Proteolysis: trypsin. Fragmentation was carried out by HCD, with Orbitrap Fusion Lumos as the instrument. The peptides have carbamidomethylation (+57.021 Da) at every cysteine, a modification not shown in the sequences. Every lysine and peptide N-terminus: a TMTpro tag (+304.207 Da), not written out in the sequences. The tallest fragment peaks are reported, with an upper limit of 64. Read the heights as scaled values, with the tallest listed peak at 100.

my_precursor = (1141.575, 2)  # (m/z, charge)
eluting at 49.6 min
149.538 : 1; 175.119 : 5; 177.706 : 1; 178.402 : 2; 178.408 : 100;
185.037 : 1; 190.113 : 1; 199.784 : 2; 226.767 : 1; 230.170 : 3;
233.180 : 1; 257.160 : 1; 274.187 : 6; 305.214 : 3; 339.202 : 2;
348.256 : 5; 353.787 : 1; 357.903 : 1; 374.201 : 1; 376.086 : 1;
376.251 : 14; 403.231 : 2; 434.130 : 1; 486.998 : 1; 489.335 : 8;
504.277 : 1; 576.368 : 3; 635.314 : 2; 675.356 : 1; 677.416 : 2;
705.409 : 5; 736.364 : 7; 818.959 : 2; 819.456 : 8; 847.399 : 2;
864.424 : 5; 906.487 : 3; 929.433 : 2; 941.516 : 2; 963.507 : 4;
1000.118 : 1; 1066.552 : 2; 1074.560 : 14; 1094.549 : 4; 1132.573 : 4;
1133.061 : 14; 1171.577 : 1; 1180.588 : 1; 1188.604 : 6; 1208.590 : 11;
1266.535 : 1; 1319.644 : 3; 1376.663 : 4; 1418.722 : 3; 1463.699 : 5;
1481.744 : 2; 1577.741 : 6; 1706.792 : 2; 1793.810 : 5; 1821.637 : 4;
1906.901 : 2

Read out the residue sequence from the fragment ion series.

A neutral mass of 2281.135 Da follows from the precursor at m/z 1141.575 with charge 2+.

Reading from the C-terminal end, the y series starts at water plus a proton (19.018):
y1 175.119: +156.101 = R
y2 274.187: +99.068 = V
y3 403.231: +129.044 = E
y4 504.277: +101.046 = T
y5 635.314: +131.037 = M
y6 736.364: +101.050 = T
y7 864.424: +128.060 = Q
y9 1074.560: +210.136 = a gap that could be L/I + P
y10 1188.604: +114.044 = N
y11 1319.644: +131.040 = M
y12 1376.663: +57.019 = G
y13 1463.699: +87.036 = S
y14 1577.741: +114.042 = N
y15 1706.792: +129.051 = E
y16 1793.810: +87.018 = S
y17 1906.901: +113.091 = L/I
Between the last y ion and the whole peptide (MH+): 375.24 = A with the terminal +304.21

b ions read from the N-terminal end; the starting point is a proton (1.007):
b1 376.251: +375.244 = A with the terminal +304.21
b2 489.335: +113.084 = L/I
b3 576.368: +87.033 = S
b4 705.409: +129.041 = E
b5 819.456: +114.047 = N
b6 906.487: +87.031 = S
b7 963.507: +57.020 = G
b8 1094.549: +131.042 = M
b9 1208.590: +114.041 = N
b11 1418.722: +210.132 = a gap that could be L/I + P

Together the steps give ALSENSGMN(210.132 Da)QTMTEVR, with each open stretch written as its mass. Any L could be I.

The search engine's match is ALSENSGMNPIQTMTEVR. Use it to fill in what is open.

210.132 Da is PI, whose residues add up to 210.137.
The whole peptide comes to 2281.137 Da, against 2281.135 measured.

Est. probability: 99%
Marked peaks: 175.119 = y1 | 274.187 = y2 | 403.231 = y3 | 504.277 = y4 | 635.314 = y5 | 736.364 = y6 | 864.424 = y7 | 1074.560 = y9 | 1188.604 = y10 | 1319.644 = y11 | 1376.663 = y12 | 1463.699 = y13 | 1577.741 = y14 | 1706.792 = y15 | 1793.810 = y16 | 1906.901 = y17 | 376.251 = b1 | 489.335 = b2 | 576.368 = b3 | 705.409 = b4 | 819.456 = b5 | 906.487 = b6 | 963.507 = b7 | 1094.549 = b8 | 1208.590 = b9 | 1418.722 = b11 | 257.160 = y2-NH3 | 847.399 = y7-NH3 | 1171.577 = y10-NH3 | 348.256 = a1 | 677.416 = a4 | 1066.552 = a8 | 1180.588 = a9 | 1132.573 = parent-H2O²⁺ | 1133.061 = parent-NH3²⁺ | 339.202 = internal PIQ | 305.214 = tag ion